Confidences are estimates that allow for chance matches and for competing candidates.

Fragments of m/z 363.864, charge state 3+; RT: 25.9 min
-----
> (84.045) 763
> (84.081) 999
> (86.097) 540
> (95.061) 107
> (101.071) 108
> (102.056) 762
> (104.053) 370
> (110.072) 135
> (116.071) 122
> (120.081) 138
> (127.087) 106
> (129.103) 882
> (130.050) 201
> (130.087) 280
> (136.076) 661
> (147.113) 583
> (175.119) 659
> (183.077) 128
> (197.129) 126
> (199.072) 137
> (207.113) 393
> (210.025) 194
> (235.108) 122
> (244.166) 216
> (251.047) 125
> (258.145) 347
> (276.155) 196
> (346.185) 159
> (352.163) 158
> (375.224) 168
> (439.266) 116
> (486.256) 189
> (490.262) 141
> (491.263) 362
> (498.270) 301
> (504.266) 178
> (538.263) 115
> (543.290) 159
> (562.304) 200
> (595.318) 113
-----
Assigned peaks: 84.045 imm(E-18), 84.081 imm(K-17), 86.097 imm(L/I), 101.071 imm(Q), 102.056 imm(E), 129.103 y(1)-18, 130.087 y(1)-17, 147.113 y(1), 258.145 y(2)-18, 276.155 y(2), 352.163 y(6)-17^2+, 375.224 y(3), 439.266 b(4)-18, 486.256 y(4)-18, 504.266 y(4)
Proposed peptides:
#1 KLQSEEVEK (0.99)
PTMs: none
Elemental formula: C46H80N12O18
Matched intensity: 53%
Bonds covered: 4 of 8
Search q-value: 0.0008
From protein: Calcium/calmodulin-dependent protein kinase type IV (Camk4, P08414)
Protein positions: 393-401
Protein's organism: Mus musculus
Neutral mass: 1088.570 Da
Stretches of unproven order: K1-E5

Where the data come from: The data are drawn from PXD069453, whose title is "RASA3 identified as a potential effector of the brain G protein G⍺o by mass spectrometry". Species: Mus musculus. The sample: material: whole brain lysate immunoprecipitate; treatment: anti-Gαo IP, GDP; dose: 100 µM nucleotide; extract: gel plug in-gel tryptic digest. Peptides were generated by digestion with trypsin. Source instrument: Q Exactive Plus.